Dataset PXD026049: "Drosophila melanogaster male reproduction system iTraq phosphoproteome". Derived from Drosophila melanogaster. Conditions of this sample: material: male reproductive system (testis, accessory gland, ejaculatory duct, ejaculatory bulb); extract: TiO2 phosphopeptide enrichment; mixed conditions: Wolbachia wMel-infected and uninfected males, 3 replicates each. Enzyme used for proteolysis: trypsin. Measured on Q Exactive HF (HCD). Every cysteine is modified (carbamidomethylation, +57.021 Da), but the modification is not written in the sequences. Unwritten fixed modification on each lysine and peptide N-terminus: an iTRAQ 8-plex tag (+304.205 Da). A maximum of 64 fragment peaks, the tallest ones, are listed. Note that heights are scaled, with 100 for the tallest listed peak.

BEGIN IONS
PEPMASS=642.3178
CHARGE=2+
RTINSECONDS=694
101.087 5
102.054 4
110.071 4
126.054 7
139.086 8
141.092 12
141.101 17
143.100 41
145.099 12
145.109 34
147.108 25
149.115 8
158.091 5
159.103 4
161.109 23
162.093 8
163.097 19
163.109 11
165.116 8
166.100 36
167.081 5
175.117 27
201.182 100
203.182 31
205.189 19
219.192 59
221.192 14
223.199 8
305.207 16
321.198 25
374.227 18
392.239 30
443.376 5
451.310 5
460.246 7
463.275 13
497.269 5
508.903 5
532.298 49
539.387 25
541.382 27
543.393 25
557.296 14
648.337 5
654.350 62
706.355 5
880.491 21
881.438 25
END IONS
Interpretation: SAS[Phospho]PPPSTR (high, 99%)
Mods: phosphorylation on S3 | Formula: C44[13C]7H87N15[15N]O20P | Calculated mass: 1282.6225 Da | Mass error: -1.2 ppm | Matched intensity: 24% | Backbone bonds with an ion: 6 of 8 | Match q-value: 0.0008 | Protein's organism: Drosophila melanogaster
Explained peaks: y1 at 175.117 | y4 at 460.246 | y5 at 557.296 | y6 at 654.350 | b1 at 392.239 | b2 at 463.275 | y1-NH3 at 158.091 | b3-H3PO4 at 532.298 | intact tag at 305.207